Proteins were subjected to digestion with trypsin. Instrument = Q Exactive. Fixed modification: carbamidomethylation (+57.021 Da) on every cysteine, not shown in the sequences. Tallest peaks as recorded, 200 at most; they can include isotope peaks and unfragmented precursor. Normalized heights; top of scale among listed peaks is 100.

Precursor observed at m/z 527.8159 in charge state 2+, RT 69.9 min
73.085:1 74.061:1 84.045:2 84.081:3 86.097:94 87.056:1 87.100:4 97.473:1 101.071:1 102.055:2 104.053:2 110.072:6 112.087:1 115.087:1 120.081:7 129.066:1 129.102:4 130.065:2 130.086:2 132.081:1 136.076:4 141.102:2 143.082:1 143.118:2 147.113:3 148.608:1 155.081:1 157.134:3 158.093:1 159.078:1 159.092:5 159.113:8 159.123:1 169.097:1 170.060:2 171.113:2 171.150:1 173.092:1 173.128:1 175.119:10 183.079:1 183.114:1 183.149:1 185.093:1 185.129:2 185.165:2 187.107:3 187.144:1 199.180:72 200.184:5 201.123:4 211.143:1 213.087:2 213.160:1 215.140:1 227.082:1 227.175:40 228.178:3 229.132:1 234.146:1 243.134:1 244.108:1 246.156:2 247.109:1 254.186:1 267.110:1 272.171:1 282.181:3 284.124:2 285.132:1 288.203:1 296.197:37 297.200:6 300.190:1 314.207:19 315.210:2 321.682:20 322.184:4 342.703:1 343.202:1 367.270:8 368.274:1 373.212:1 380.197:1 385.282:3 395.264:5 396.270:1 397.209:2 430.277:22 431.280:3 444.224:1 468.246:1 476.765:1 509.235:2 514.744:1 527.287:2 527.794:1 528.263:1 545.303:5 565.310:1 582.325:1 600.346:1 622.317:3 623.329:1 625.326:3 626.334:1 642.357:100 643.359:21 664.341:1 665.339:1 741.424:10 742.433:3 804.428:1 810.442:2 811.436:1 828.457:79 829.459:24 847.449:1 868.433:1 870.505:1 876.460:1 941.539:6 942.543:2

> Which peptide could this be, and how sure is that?
#1 LLSVPDALAR (99%)

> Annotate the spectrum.
175.119 = y1 | 246.156 = y2 | 430.277 = y4 | 545.303 = y5 | 642.357 = y6 | 321.682 = y6^2+ | 741.424 = y7 | 828.457 = y8 | 941.539 = y9 | 227.175 = b2 | 314.207 = b3 | 158.093 = y1-NH3 | 229.132 = y2-NH3 | 625.326 = y6-NH3 | 810.442 = y8-H2O | 296.197 = b3-H2O | 395.264 = b4-H2O | 199.180 = a2 | 157.134 = internal-AL-CO | 159.113 = internal-SV-CO | 169.097 = internal-SV-H2O | 173.128 = internal-LS-CO | 183.114 = internal-LS-H2O | 185.093 = internal-PD-CO | 185.129 = internal-AL | 187.107 = internal-SV | 201.123 = internal-LS | 213.087 = internal-PD | 282.181 = internal-LSV-H2O | 284.124 = internal-PDA | 300.190 = internal-LSV | 397.209 = internal-PDAL | 468.246 = internal-PDALA | 86.097 = Imm-L/I | 112.087 = Imm-R-NH3 | 87.100 = Imm-L/I iso1 | 200.184 = a2 iso1 | 228.178 = b2 iso1 | 297.200 = b3-H2O iso1 | 315.210 = b3 iso1 | 322.184 = y6^2+ iso1 | 396.270 = b4-H2O iso1 | 431.280 = y4 iso1 | 626.334 = y6-NH3 iso1 | 643.359 = y6 iso1 | 742.433 = y7 iso1 | 829.459 = y8 iso1 | 942.543 = y9 iso1

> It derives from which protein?
Molybdopterin molybdenumtransferase (F7D13_15155, A0ABX6EKE1, Methylocystis rosea), residues 4 to 13; it is shared, with other genes numbering 1.

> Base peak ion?
Ion: y6. m/z: 642.357. Corresponds to the last 6 residues (PDALAR), charge 1+.